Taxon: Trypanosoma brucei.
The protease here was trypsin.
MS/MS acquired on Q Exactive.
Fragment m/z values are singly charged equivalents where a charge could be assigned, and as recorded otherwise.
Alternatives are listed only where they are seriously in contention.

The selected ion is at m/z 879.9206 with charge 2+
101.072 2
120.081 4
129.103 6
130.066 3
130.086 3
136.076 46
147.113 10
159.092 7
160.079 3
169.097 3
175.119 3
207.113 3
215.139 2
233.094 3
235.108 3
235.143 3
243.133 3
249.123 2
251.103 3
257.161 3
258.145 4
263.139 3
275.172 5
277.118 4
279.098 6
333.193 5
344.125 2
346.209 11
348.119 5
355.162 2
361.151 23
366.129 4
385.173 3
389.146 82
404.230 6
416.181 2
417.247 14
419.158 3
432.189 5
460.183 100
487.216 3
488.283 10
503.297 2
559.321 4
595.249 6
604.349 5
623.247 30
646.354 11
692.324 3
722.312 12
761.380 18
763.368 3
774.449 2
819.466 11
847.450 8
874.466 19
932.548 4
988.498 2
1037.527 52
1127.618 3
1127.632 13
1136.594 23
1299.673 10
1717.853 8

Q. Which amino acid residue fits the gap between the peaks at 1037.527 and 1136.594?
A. Gap: 99.067 | Match: valine (V) | Residue mass: 99.068

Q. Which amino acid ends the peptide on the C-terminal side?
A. Lysine (K).

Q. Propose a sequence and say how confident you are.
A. {"(pyro)-QNYAYVYLDSAAAAQK": "99%"}

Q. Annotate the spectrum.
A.
101.072 → Imm-Q
129.103 → y1-18
130.086 → y1-17
136.076 → Imm-Y
147.113 → y1
207.113 → int. YA-28
235.108 → int. YA
235.143 → int. YV-28
257.161 → y2-18
258.145 → y2-17
263.139 → int. YV
275.172 → y2
346.209 → y3
361.151 → a3
389.146 → b3
417.247 → y4
432.189 → a4
460.183 → b4
488.283 → y5
559.321 → y6
595.249 → a5
623.247 → b5
646.354 → y7
722.312 → b6
761.380 → y8
874.466 → y9
1037.527 → y10
1136.594 → y11

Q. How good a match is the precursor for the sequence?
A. A theoretical m/z of 879.9203 puts the error at +0.3 ppm.

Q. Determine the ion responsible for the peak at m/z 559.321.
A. The identity of the m/z 559.321 peak is y6: the last 6 residues (AAAAQK), charge 1+.

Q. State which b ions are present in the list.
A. b3, b4, b5 and b6.

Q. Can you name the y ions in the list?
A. y1, y2, y3, y4, y5, y6, y7, y8, y9, y10 and y11.